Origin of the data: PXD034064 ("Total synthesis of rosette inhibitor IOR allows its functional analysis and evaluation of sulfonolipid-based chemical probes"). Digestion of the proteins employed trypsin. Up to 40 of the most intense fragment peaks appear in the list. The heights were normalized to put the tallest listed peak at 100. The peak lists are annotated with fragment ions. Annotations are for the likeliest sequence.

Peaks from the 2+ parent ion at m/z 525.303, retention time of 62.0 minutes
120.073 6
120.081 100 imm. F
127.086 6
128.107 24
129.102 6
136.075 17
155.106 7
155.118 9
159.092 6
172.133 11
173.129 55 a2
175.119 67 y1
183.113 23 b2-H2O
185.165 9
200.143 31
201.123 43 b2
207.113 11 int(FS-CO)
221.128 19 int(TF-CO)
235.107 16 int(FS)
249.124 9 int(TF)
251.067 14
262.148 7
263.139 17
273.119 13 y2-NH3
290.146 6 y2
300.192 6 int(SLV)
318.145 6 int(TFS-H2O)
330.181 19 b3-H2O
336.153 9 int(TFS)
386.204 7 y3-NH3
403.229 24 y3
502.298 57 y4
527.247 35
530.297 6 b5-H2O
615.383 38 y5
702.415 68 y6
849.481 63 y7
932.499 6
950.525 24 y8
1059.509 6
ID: VTFSLVIDR [firm, 99%]
Modified residues: none | Bonds covered: 8 of 8 | Measured neutral mass: 1048.591 Da